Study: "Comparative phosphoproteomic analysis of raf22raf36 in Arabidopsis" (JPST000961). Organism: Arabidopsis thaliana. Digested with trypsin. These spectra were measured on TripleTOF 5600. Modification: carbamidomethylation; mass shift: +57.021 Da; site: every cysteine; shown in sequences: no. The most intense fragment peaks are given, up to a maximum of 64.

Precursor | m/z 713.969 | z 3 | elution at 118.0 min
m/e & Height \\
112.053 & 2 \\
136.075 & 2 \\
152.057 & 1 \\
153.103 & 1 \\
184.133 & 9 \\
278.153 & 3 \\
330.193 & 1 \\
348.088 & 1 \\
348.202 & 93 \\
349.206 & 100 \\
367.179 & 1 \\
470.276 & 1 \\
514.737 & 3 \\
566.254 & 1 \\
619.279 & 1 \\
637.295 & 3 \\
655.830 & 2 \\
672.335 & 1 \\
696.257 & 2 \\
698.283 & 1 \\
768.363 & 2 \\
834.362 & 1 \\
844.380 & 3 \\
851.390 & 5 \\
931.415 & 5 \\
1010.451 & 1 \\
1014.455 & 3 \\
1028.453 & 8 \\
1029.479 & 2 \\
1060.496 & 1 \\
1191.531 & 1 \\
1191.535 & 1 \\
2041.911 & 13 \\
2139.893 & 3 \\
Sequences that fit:
#1 T(ph)PPSNSAVDYPSGDSDHVSK [80%]
#2 TPPSNS(ph)AVDYPSGDSDHVSK [5%]
#3 TPPS(ph)NSAVDYPSGDSDHVSK [5%]
Positional isomers that this scan does not fully resolve.
Annotated peaks (top candidate):
m/z 136.08: Imm-Y
m/z 278.15: b3-H3PO4
m/z 470.28: y4
m/z 514.74: y10 2+
m/z 566.25: b6-H3PO4
m/z 637.30: b7-H3PO4
m/z 672.34: y6
m/z 844.38: y8
m/z 851.39: b9-H3PO4
m/z 931.42: y9
m/z 1010.45: y10-H2O
m/z 1014.46: b10-H3PO4
m/z 1028.45: y10
m/z 1191.53: y11
m/z 2139.89: p